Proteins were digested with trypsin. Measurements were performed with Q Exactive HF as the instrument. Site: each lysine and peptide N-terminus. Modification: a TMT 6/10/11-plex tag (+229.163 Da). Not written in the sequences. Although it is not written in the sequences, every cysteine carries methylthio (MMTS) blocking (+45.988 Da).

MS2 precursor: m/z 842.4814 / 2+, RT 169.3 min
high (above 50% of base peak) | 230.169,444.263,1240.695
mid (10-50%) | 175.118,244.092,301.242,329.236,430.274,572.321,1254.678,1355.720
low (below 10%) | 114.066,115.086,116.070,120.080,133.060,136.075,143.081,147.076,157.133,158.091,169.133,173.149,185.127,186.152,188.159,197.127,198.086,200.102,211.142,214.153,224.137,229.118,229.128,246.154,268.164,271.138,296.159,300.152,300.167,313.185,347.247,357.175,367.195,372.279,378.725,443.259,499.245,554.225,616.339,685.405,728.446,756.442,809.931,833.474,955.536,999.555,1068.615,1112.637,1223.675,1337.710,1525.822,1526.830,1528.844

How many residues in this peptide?
It has 14 residues.

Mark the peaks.
175.118 (y1) | 246.154 (y2) | 430.274 (y4) | 616.339 (y6) | 999.555 (y10) | 1112.637 (y11) | 1240.695 (y12) | 1355.720 (y13) | 329.236 (b1) | 444.263 (b2) | 572.321 (b3) | 685.405 (b4) | 756.442 (b5) | 955.536 (b7) | 1068.615 (b8) | 1254.678 (b10) | 158.091 (y1-17) | 229.128 (y2-17) | 300.167 (y3-17) | 1223.675 (y12-17) | 1337.710 (y13-18) | 301.242 (a1) | 728.446 (a5) | 833.474 (p-18^2) | 115.086 (int(AA-28)) | 143.081 (int(AA)) | 157.133 (int(LA-28)) | 185.127 (int(LA)) | 200.102 (int(AQ)) | 229.118 (int(DL)) | 244.092 (int(DQ)) | 271.138 (int(AAQ)) | 300.152 (int(LAD)) | 313.185 (int(QLA)) | 357.175 (int(DQL)) | 230.169 (tag ion)

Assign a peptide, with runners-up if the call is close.
VDQLAAQLADLAAR (very strong)

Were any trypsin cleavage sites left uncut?
Zero missed sites.

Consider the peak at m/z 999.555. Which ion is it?
m/z 999.555 is identified as y10, representing the last 10 residues (AAQLADLAAR), charge 1+.

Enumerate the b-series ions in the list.
b1, b2, b3, b4, b5, b7, b8 and b10.